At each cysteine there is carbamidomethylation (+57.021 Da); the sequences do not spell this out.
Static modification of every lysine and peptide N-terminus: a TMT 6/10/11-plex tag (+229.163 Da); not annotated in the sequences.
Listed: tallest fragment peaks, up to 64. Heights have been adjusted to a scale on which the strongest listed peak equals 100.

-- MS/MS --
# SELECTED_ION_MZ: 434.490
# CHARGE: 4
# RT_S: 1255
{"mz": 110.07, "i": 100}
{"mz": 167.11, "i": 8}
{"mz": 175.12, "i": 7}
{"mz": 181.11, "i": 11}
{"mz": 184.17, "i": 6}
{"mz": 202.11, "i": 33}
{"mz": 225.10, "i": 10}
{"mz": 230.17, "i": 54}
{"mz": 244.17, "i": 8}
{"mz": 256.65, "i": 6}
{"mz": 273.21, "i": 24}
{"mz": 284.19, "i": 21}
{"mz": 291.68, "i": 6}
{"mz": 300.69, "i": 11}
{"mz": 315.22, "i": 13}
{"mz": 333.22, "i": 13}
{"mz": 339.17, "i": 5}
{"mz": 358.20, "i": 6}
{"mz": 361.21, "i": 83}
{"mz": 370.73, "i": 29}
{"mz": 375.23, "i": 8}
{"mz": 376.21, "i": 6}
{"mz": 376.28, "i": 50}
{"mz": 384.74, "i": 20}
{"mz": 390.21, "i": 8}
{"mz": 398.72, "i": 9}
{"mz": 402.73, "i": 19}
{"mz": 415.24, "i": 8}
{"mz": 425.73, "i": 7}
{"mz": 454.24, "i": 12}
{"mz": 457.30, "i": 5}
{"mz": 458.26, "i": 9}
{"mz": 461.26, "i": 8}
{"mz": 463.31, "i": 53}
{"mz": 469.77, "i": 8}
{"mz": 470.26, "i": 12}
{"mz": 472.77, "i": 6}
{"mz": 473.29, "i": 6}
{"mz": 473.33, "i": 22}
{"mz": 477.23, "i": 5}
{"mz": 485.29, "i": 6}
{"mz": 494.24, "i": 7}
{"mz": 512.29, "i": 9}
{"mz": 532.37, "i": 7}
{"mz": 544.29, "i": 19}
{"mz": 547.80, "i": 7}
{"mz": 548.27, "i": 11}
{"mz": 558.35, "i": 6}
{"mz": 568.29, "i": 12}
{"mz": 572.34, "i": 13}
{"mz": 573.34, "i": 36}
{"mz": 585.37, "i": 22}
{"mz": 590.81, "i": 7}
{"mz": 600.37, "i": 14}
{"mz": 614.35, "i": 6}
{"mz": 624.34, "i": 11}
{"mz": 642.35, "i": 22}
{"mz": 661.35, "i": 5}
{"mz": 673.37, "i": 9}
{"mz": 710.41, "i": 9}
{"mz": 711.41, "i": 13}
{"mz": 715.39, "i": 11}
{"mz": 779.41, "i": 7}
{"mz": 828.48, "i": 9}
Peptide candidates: {"MPPSHQLDHSK": "very high"}
PTMs: only the fixed ones | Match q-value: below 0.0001 | Source protein: Rho GTPase activating protein 1 (ARHGAP1, A0ABI7XR39) | Precursor neutral mass: 1733.931 Da
Annotated peaks:
110.07	immonium H
361.21	b1
230.17	cleaved tag
463.31	y2
376.28	y1
642.35	b4
600.37	y3
333.22	a1
454.24	b6++
470.26	y6-NH3++
568.29	b8++
300.69	y3++
624.34	b4-H2O
715.39	y4
225.10	internal-SH
458.26	b2
828.48	y5
390.21	b5++
469.77	y6-H2O++
590.81	y8++
779.41	b5
494.24	internal-HQLD
291.68	y3-H2O++
614.35	a4
358.20	y4++

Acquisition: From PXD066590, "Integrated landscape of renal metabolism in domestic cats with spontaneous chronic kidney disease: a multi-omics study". The sample was sourced from Felis catus. Conditions of this sample: material: kidney medulla. Peptides were produced with trypsin as the protease. Measurements were performed with Orbitrap Fusion Lumos as the instrument.